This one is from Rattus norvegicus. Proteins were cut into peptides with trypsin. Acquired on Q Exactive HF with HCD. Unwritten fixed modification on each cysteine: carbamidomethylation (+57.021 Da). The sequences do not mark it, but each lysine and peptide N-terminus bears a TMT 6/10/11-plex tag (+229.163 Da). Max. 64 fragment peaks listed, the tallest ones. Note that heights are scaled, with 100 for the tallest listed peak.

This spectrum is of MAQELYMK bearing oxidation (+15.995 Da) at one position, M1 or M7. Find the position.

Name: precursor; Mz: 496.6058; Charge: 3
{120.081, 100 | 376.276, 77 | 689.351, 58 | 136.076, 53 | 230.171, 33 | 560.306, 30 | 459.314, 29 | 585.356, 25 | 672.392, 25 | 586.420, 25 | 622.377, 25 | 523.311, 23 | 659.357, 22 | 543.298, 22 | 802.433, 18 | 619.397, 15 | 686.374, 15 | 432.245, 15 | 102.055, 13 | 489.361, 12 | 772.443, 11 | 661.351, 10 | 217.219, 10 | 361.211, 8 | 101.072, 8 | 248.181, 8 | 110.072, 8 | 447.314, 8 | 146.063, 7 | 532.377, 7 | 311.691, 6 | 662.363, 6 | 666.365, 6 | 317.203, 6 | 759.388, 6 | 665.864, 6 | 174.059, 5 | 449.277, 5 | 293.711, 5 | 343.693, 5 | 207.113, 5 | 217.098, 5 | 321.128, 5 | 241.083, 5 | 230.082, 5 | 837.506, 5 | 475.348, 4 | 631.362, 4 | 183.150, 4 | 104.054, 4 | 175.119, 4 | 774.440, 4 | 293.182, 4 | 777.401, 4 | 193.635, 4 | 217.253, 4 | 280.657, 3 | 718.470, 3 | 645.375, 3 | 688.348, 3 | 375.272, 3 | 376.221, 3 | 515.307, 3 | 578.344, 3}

What is seen for y_2 at 523.311, b_3 at 560.306 and b_4 at 689.351 fits M7 and does not fit M1. Modification site M7, peptide MAQELYM[+15.9949]K.

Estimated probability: 0.99
Annotation: imm. Q at 101.07; imm. E at 102.06; imm. M at 104.05; imm. Y at 136.08; cleaved tag at 230.17; y_3-CH4SO++ at 311.69; y_3++ at 343.69; b_1 at 361.21; y_1 at 376.28; b_2 at 432.25; y_2-CH4SO at 459.31; y_2 at 523.31; b_3 at 560.31; y_3-CH4SO at 622.38; a_4 at 661.35; y_3 at 686.37; b_4 at 689.35; a_5 at 774.44; b_5 at 802.43